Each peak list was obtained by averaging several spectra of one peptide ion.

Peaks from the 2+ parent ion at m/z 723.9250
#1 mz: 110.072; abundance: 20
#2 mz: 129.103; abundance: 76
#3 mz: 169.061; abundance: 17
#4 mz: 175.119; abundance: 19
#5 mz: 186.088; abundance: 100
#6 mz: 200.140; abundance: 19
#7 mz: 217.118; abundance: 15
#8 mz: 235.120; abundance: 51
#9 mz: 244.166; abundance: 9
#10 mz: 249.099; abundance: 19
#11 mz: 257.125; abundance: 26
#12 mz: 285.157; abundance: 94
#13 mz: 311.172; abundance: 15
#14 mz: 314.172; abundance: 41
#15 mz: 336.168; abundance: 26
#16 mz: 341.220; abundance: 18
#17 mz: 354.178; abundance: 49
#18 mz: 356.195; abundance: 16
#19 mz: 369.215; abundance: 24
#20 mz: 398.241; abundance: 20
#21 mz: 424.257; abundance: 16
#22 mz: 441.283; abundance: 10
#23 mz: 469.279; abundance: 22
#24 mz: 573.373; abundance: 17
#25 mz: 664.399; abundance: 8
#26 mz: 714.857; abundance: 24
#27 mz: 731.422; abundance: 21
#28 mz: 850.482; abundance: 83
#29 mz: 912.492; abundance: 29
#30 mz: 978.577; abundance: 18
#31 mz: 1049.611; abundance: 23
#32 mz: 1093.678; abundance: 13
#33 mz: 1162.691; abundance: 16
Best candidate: GQVLAKPGTIKPHT [confident]
Modified residues: none
Calculated mass: 1445.8354 Da
Intensity explained: 67%
Bond coverage: 8 of 13
Annotated peaks:
110.072 → imm H
169.061 → b(2)-NH3
186.088 → b(2)
200.140 → int(AK)
235.120 → int(PH)
257.125 → y(2)
285.157 → b(3)
336.168 → y(3)-H2O
341.220 → int(QVL)
354.178 → y(3)
369.215 → int(PGTI)
398.241 → b(4)
441.283 → a(5)
469.279 → b(5)
664.399 → b(13)(2+)
850.482 → y(8)
978.577 → y(9)
1049.611 → y(10)
1093.678 → b(11)
1162.691 → y(11)

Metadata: The biological source of the sample is Escherichia coli. Fragmented using HCD.